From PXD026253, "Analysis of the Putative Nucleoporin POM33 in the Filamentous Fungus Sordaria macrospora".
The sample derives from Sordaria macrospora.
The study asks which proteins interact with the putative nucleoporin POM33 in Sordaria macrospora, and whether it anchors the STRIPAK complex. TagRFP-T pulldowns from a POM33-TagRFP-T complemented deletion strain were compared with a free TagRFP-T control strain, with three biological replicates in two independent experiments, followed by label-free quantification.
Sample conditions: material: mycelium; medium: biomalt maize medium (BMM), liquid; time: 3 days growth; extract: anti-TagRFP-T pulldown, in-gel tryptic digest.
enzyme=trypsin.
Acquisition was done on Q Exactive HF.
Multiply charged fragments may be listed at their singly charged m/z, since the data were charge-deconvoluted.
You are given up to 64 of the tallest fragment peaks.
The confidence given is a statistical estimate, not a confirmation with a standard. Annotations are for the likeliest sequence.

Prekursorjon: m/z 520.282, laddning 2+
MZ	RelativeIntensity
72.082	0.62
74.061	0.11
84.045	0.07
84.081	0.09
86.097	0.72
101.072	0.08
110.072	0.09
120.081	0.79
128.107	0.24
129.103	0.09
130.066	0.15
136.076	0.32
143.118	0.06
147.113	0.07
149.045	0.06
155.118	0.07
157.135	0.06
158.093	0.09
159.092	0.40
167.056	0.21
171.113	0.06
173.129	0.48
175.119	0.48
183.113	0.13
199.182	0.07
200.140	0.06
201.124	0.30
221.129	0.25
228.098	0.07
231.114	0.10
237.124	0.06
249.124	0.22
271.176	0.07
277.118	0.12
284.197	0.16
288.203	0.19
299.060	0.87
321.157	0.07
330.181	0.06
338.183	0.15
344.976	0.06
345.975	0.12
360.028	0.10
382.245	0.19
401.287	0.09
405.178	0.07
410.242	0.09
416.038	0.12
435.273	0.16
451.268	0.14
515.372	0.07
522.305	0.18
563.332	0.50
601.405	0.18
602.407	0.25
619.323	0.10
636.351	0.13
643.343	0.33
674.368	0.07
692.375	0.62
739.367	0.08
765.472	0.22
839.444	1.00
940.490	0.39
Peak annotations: 175.12 (y1) | 288.20 (y2) | 435.27 (y3) | 563.33 (y4) | 692.38 (y5) | 839.44 (y6) | 940.49 (y7) | 201.12 (b2) | 158.09 (y1-NH3) | 271.18 (y2-NH3) | 674.37 (y5-H2O) | 183.11 (b2-H2O) | 330.18 (b3-H2O) | 173.13 (a2) | 221.13 (internal-TF-CO) | 231.11 (internal-TF-H2O) | 249.12 (internal-TF) | 277.12 (internal-FE) | 405.18 (internal-FEQ) | 72.08 (immonium V) | 74.06 (immonium T) | 84.05 (immonium E-H2O) | 86.10 (immonium L/I) | 101.07 (immonium Q) | 120.08 (immonium F)
Ranking:
1) VTFEQFIR: almost certain
Share of listed intensity explained: 56% | Bond coverage: 7 of 7 | Protein: Alpha-actinin (SMACR_02191, A0A8S8ZRK7) | Location: 905-912 | Protein's organism: Sordaria macrospora | Precursor neutral mass: 1038.549 Da